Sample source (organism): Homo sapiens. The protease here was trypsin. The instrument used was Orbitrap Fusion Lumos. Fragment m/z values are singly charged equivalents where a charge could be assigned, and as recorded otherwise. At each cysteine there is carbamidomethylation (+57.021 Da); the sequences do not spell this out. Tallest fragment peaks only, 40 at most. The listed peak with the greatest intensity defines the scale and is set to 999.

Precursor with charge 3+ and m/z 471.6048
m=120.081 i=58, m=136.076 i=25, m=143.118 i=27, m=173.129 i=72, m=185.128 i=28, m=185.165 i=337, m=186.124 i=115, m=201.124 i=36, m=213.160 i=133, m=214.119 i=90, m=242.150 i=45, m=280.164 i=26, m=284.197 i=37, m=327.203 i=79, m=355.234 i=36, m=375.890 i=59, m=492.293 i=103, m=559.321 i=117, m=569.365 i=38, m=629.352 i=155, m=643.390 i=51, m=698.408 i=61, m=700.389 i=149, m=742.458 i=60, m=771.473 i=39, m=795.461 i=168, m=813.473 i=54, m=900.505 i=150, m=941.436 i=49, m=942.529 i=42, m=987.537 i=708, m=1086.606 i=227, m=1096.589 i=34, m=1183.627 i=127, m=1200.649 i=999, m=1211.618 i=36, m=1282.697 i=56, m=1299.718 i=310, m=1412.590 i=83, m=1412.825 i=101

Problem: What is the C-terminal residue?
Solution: R (arginine).

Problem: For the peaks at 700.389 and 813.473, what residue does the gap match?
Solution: The observed gap, 113.084, agrees with the residue mass of leucine or isoleucine (L/I), 113.084.

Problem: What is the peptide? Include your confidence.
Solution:
1. IVNVSSLAHHLGR(+10.01) 99%

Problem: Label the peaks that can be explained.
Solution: y1 +R(+10.01) = 185.128, y2 +G = 242.150, y3 +L = 355.234, y4 +H = 492.293, y5 +H = 629.352, y6 +A = 700.389, y7 +L = 813.473, y8 +S = 900.505, y9 +S = 987.537, y10 +V = 1086.606, y11 +N = 1200.649, y12 +V = 1299.718, b2 +IV = 213.160, b3 +N = 327.203, y11-NH3 = 1183.627, y12-NH3 = 1282.697, a2 = 185.165, int SL-CO = 173.129, int VN-CO = 186.124, int SL = 201.124, int VN = 214.119